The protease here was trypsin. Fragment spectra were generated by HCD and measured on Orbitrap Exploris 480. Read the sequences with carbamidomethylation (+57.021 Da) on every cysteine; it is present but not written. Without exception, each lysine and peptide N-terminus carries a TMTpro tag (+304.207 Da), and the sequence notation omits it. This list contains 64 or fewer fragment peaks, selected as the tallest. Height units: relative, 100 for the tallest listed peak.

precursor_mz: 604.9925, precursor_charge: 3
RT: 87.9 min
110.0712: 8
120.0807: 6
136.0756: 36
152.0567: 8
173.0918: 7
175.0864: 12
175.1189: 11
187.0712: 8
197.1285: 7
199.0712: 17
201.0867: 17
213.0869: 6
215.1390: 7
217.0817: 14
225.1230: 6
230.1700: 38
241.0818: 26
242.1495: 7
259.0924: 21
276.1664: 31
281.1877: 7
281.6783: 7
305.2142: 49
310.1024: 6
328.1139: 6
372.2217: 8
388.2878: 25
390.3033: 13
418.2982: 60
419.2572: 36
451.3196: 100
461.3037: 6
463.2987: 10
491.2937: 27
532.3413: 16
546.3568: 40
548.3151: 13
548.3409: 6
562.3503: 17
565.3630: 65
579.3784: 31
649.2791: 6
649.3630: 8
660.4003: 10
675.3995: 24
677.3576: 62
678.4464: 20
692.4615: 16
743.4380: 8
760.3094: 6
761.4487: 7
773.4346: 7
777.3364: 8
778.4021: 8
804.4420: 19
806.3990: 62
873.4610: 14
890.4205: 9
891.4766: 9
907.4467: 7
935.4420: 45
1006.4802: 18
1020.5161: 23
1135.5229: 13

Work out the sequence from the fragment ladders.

A neutral mass of 1811.956 Da follows from the precursor at m/z 604.9925 with charge 3+.

We read the y series from the C-terminus, starting from water plus a proton (19.018):
y1 451.3196: +432.3018 = K(+304.21)
y2 565.3630: +114.0434 = N
y3 678.4464: +113.0834 = L/I
Delta (MH+ - last y): 1134.52 = residues not identified by this step

The b series goes from the N-terminus, and its starting value is a proton (1.007):
b1 491.2937: +490.2864 = W with the terminal +304.21
b2 548.3151: +57.0214 = G
b3 677.3576: +129.0425 = E
b4 806.3990: +129.0414 = E
b5 935.4420: +129.0430 = E
b6 1006.4802: +71.0382 = A
b7 1135.5229: +129.0427 = E
Subtract the last b ion from the whole peptide (MH+, less water): 659.43 = residues not identified by this step

The spectrum matches WGEEEAELNK, whose calculated mass is 1811.955 Da. Note that the steps do not separate L from I.

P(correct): 99%
Annotation: y1 = 451.3196; y2 = 565.3630; y3 = 678.4464; b1 = 491.2937; b2 = 548.3151; b3 = 677.3576; b4 = 806.3990; b5 = 935.4420; b6 = 1006.4802; b7 = 1135.5229; y2-NH3 = 548.3409; a1 = 463.2987; a3 = 649.3630; a4 = 778.4021; a5 = 907.4467; whole tag = 305.2142
Likely interfering peptide: NLQTYLQEEDTR (3+, m/z 605.31): y1 = 175.1189; y2 = 276.1664; b2 = 532.3413; y5 = 649.2791; b3 = 660.4003; b4 = 761.4487; y6 = 777.3364; y7 = 890.4205